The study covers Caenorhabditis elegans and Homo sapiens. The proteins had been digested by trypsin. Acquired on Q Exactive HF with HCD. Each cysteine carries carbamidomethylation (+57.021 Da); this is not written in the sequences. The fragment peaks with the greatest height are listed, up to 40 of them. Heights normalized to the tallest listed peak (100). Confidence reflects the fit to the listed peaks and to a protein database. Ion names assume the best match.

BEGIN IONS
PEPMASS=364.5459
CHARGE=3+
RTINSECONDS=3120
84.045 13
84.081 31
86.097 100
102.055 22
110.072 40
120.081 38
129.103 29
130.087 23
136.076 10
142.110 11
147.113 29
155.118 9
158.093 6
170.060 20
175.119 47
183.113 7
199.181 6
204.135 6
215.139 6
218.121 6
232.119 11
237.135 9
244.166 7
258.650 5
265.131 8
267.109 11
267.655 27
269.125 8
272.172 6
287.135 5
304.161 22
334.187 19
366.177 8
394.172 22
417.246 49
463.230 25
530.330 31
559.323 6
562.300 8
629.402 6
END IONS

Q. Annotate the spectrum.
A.
m/z 84.045: imm(E-H2O)
m/z 86.097: imm(L/I)
m/z 102.055: imm(E)
m/z 110.072: imm(H)
m/z 158.093: y1-NH3
m/z 175.119: y1
m/z 232.119: b4²⁺
m/z 237.135: int VH
m/z 267.109: int HE
m/z 287.135: y2-NH3
m/z 304.161: y2
m/z 334.187: b3
m/z 366.177: int VHE
m/z 417.246: y3
m/z 463.230: b4
m/z 530.330: y4
m/z 562.300: b5
m/z 629.402: y5

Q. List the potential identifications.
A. PVHEVLLER
Probability correct: 99%
Runners-up: none in contention

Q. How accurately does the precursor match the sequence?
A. The calculated m/z equals 364.5451; accordingly, the error equals +2.2 ppm.

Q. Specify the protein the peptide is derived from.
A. Acyl-CoA synthetase 7 (acs-7, Q17577, Caenorhabditis elegans), residues 14 to 22.